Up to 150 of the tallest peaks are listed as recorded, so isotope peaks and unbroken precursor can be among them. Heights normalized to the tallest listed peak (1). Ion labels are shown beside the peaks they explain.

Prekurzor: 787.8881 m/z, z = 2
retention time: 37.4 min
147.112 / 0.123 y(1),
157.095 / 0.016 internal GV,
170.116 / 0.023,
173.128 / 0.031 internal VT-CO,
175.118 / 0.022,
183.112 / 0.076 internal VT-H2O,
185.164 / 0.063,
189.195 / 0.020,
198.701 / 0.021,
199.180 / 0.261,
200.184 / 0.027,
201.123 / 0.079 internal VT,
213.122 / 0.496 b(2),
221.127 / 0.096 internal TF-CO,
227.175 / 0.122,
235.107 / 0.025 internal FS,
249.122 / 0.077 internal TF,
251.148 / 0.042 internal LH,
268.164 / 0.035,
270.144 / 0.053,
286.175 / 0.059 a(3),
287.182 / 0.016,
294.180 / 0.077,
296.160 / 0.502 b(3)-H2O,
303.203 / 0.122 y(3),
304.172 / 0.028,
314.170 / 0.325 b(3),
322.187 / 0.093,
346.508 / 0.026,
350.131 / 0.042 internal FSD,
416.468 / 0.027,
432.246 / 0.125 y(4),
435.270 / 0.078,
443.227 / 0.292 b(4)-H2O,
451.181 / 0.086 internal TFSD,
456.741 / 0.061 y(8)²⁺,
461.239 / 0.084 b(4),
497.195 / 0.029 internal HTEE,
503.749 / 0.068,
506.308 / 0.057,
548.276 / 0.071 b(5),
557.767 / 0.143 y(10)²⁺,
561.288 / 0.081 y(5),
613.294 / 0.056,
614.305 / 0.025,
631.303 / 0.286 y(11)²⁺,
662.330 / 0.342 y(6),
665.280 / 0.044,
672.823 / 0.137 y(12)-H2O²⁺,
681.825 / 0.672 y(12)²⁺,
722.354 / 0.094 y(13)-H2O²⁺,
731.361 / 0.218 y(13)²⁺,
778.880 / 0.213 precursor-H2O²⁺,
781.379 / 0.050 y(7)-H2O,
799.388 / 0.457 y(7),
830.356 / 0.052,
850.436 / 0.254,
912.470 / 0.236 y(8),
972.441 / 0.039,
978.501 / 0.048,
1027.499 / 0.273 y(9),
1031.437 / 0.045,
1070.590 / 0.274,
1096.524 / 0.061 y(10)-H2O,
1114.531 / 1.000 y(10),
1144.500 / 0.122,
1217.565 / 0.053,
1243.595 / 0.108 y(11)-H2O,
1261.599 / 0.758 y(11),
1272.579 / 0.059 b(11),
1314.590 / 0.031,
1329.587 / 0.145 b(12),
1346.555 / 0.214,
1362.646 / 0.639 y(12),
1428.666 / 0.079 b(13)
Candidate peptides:
1. [Acetyl]-AVTFSDLHTEEGVK (almost certain, 99%)
Modifications: acetylation on the N-terminus | Formula: C69H107N17O25 | Error: -0.5 ppm | Cleavages seen: 13 of 13 | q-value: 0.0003

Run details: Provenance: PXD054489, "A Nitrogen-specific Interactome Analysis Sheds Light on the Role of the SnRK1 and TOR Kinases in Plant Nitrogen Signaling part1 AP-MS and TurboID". Biological source: Arabidopsis thaliana. Sample details: strain: PSB-D cell culture; material: cell suspension culture cells. The proteins had been digested by trypsin. Note that the instrument was Q Exactive.